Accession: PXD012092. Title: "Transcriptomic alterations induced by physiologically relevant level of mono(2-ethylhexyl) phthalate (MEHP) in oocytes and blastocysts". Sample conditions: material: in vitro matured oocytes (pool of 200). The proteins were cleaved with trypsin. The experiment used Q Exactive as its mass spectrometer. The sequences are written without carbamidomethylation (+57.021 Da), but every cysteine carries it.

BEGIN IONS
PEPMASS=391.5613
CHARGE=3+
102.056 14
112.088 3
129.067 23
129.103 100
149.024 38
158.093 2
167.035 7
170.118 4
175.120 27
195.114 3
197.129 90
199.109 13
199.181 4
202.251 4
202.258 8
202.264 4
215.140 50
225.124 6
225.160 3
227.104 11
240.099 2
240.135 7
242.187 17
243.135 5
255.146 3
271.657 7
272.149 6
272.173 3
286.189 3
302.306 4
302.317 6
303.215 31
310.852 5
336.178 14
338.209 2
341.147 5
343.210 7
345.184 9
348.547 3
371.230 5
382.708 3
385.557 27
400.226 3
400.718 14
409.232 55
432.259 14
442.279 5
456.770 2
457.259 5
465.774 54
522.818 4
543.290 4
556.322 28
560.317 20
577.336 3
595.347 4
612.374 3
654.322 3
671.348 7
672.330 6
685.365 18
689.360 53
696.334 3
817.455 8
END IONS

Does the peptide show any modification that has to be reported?
No, there is none to report.

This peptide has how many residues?
Length: 9 residues.

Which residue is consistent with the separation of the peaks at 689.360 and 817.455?
The match is lysine (K): gap 128.095, residue mass 128.095.

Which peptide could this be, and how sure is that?
#1 EILKEQEKR | firm, 99%

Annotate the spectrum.
y1	175.120
y2	303.215
y3	432.259
y4	560.317
y5	689.360
y5²⁺	345.184
y6	817.455
y6²⁺	409.232
y7²⁺	465.774
y7³⁺	310.852
y8³⁺	348.547
b2	243.135
y1-NH3	158.093
y2-NH3	286.189
y4-NH3	543.290
y4-H2O²⁺	271.657
y4-NH3²⁺	272.149
y5-H2O	671.348
y5-NH3	672.330
y5-H2O²⁺	336.178
y6-H2O²⁺	400.226
y6-NH3²⁺	400.718
y7-H2O²⁺	456.770
y7-NH3²⁺	457.259
b2-H2O	225.124
b3-H2O	338.209
b5-H2O	595.347
a1	102.056
a2	215.140
precursor-H2O³⁺	385.557
internal-LK	242.187
internal-LKE	371.230
imm(R-NH3)	112.088